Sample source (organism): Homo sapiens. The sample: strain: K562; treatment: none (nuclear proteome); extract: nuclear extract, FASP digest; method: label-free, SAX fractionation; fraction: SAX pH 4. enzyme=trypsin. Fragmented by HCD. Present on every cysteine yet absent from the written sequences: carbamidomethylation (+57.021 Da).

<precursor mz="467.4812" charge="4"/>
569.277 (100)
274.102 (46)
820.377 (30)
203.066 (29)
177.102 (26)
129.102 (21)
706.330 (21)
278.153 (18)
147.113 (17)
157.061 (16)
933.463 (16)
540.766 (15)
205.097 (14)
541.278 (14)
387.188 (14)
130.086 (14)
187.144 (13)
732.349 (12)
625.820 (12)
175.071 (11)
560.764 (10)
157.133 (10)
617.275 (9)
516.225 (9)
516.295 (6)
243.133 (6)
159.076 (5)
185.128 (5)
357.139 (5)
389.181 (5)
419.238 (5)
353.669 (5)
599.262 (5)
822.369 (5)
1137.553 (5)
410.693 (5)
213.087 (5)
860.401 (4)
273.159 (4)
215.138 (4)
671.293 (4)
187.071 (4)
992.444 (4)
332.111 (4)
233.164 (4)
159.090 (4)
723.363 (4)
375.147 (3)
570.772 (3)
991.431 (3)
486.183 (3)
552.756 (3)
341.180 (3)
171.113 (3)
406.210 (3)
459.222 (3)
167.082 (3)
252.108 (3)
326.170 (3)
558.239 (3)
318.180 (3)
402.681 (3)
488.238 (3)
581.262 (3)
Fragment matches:
147.113  y1
278.153  y2
406.210  y3
569.277  y4
706.330  y5
353.669  y5^2+
820.377  y6
410.693  y6^2+
933.463  y7
540.766  y8^2+
1137.553  y9
625.820  y10^2+
203.066  b2
274.102  b3
387.188  b4
516.225  b5
617.275  b6
129.102  y1-H2O
130.086  y1-NH3
389.181  y3-NH3
560.764  y9-NH3^2+
732.349  y12-NH3^2+
599.262  b6-H2O
175.071  a2
488.238  a5
157.133  AL-CO internal
159.076  DA-CO internal
171.113  LG internal
177.102  GF-CO internal
185.128  AL internal
187.071  DA internal
187.144  TL-CO internal
205.097  GF internal
215.138  TL internal
243.133  LE internal
252.108  NH internal
318.180  LGF internal
Peptide candidates:
1. SDALETLGFLNHYQMK, 99%
Modified residues: none; Formula: C83H127N21O26S; Calculated mass: 1865.8982 Da; Explained intensity: 81%; Protein match: Heterogeneous nuclear ribonucleoprotein L (HNRNPL, P14866); Species: Homo sapiens; Neutral mass: 1865.896 Da; Order taken from the database: S1-D2